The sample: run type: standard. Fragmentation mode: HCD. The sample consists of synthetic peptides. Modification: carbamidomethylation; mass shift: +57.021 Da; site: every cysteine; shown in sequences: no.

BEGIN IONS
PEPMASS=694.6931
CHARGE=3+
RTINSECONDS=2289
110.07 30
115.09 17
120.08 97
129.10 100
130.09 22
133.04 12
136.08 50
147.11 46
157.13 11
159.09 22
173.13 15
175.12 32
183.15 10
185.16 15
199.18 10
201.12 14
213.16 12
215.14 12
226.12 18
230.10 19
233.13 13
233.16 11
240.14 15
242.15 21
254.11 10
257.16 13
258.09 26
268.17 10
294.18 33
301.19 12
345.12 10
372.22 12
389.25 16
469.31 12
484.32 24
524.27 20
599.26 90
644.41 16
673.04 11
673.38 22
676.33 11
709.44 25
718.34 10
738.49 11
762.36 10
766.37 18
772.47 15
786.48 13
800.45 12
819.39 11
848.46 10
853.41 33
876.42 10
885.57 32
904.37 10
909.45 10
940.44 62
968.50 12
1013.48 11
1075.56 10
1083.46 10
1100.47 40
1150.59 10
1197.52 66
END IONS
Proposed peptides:
1. LQKVVLGFPCSSNQTEFK, near certain
Modified residues: only the fixed ones; Theoretical neutral mass: 2081.0616 Da; Bond coverage: 11 of 17; Precursor neutral mass: 2081.057 Da
Fragment assignments:
imm(F) 120.08
y1-H2O 129.10
y1-NH3 130.09
imm(C(cam)) 133.04
y1 147.11
internal-VL-CO 185.16
internal-VL 213.16
internal-PC-CO 230.10
b2 242.15
internal-QK 257.16
internal-PC 258.09
y2 294.18
internal-PCS 345.12
b4 469.31
y4 524.27
y10++ 599.26
b7 738.49
y6 766.37
y7 853.41
b8 885.57
y8 940.44
b17++ 968.50
y9-NH3 1083.46
y9 1100.47
y10 1197.52